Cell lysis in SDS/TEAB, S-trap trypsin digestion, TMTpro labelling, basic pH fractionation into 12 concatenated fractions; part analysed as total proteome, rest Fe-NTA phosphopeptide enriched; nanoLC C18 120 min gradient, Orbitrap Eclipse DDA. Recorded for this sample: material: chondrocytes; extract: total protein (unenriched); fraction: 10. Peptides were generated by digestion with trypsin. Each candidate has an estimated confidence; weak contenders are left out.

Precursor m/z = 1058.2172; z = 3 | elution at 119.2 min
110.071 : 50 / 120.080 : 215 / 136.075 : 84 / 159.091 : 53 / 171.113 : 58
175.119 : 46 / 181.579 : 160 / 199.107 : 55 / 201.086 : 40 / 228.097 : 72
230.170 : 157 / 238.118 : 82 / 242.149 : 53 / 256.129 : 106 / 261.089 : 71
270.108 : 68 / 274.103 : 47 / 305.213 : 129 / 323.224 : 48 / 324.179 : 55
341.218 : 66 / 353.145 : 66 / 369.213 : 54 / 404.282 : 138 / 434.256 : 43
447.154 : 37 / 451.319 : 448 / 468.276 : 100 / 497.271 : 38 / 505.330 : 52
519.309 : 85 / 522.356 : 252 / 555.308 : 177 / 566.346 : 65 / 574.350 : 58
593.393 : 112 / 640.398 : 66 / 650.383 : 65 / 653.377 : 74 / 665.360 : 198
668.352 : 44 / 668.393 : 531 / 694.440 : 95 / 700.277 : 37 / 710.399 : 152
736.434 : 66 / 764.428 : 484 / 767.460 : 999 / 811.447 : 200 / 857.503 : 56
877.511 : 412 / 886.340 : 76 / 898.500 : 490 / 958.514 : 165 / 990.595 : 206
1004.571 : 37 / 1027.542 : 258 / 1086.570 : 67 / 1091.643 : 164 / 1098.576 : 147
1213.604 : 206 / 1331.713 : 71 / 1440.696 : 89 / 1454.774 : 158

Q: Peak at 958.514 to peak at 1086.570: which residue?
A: Gap of 128.056 observed, consistent with residue mass 128.059 for glutamine (Q).

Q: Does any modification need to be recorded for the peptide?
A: Yes, a TMTpro tag on the N-terminus and a TMTpro tag on K24.

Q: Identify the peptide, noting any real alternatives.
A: (+304.21)-YSLVMEADSGTFLPTGLQFTGSDK(+304.21)
Confidence in the match: confident

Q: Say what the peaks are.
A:
- Imm-F, 120.080
- Imm-Y, 136.075
- internal-GL, 171.113
- internal-PT, 199.107
- internal-EA, 201.086
- internal-PTG-H2O, 238.118
- internal-LQ, 242.149
- internal-PTG, 256.129
- internal-ME, 261.089
- internal-ADS, 274.103
- cleaved tag, 305.213
- internal-LPTG, 369.213
- internal-MEAD, 447.154
- y1+, 451.319
- b1+, 468.276
- internal-PTGLQ, 497.271
- b2+, 555.308
- y2+, 566.346
- a3+, 640.398
- b3-H2O+, 650.383
- y3+, 653.377
- b3+, 668.393
- y4+, 710.399
- b4+, 767.460
- y5+, 811.447
- b5+, 898.500
- y6+, 958.514
- b6+, 1027.542
- y7+, 1086.570
- b7+, 1098.576
- b8+, 1213.604
- b11-H2O+, 1440.696
- y11+, 1454.774